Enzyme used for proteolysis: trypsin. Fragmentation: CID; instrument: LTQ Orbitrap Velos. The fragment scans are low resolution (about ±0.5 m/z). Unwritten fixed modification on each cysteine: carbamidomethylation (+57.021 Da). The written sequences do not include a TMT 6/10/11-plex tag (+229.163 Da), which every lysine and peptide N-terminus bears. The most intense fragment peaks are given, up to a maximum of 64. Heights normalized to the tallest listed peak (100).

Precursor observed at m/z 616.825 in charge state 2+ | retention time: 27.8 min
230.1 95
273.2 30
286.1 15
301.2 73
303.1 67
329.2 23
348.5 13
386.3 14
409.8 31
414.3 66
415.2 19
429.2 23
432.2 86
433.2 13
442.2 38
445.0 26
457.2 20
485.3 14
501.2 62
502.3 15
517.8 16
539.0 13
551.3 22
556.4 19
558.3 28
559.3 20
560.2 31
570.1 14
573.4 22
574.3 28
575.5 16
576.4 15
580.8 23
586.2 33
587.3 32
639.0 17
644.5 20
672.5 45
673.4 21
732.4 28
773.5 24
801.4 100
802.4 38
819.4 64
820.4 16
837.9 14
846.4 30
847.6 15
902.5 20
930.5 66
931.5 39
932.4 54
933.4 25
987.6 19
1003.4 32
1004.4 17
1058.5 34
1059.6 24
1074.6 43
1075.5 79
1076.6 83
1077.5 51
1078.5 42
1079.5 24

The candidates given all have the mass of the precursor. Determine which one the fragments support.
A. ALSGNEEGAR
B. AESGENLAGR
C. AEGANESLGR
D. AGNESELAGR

Final answer: A, ALSGNEEGAR. How many b and y ions match? 15 for A, 6 for B, 7 for C and 6 for D.

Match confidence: 99%
Peak annotations:
a1: 273.2
b1: 301.2
y3: 303.1
a2: 386.3
b2: 414.3
y4: 432.2
y4 isotope: 433.2
b3: 501.2
b3 isotope: 502.3
b4: 558.3
b5: 672.5
b5 isotope: 673.4
y7: 732.4
b6: 801.4
b6 isotope: 802.4
y8: 819.4
y8 isotope: 820.4
b7: 930.5
b7 isotope: 931.5
y9: 932.4
y9 isotope: 933.4
b8: 987.6
b9: 1058.5
b9 isotope: 1059.6